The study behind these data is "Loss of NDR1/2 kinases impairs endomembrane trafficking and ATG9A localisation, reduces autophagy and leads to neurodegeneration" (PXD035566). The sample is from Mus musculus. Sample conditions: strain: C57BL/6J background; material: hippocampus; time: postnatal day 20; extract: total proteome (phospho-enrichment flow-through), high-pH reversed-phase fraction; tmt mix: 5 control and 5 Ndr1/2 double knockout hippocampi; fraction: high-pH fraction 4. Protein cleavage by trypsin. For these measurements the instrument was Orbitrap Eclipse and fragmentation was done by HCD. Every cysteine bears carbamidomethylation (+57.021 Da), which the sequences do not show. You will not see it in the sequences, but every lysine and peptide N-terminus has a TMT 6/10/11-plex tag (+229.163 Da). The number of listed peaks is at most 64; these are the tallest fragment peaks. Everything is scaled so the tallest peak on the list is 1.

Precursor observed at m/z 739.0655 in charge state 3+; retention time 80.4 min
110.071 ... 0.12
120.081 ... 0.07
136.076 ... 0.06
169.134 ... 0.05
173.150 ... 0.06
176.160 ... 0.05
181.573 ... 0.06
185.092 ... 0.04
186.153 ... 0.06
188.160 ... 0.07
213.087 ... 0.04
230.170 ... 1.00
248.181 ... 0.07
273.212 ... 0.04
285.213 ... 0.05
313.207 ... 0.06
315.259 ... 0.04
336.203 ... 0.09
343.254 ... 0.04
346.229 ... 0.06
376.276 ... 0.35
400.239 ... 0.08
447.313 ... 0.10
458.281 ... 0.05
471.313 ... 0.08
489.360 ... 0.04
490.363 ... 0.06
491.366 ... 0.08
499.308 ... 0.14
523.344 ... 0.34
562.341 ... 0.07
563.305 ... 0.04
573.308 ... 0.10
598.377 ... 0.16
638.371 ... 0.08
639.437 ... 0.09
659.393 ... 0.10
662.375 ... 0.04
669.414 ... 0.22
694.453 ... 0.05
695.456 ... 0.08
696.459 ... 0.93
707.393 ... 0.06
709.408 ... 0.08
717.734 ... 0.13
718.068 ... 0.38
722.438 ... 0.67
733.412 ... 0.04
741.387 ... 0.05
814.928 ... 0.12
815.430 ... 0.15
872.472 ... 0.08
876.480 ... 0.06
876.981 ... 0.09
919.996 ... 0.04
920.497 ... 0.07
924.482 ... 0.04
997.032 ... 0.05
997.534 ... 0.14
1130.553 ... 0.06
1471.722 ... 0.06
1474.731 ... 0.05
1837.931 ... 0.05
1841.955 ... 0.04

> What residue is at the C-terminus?
The residue is lysine (K).

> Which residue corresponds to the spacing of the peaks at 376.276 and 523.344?
The separation is 147.068, consistent with phenylalanine (F) at residue mass 147.068.

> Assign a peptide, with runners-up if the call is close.
M[Oxidation]SVVAPVREEYADFK (99%)

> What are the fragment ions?
376.276 (y1 +K), 523.344 (y2 +F), 638.371 (y3 +D), 709.408 (y4 +A), 872.472 (y5 +Y), 1130.553 (y7 +EE), 876.480 (y13^2), 919.996 (y14^2 +S), 563.305 (b3 +M[Oxidation]SV), 662.375 (b4 +V), 733.412 (b5 +A), 400.239 (b2-CH4SO), 499.308 (b3-CH4SO), 598.377 (b4-CH4SO), 669.414 (b5-CH4SO), 717.734 (p-CH4SO^3), 120.081 (immonium F), 136.076 (immonium Y), 230.170 (cleaved tag), 876.981 (y13^2 iso1), 920.497 (y14^2 iso1)

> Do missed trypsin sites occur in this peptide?
Missed cleavage count: 1; located after R8.

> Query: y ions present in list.
y1, y2, y3, y4, y5, y7, y13 and y14.

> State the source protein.
Reticulon-4 (Rtn4, Q99P72), residues 357 to 371.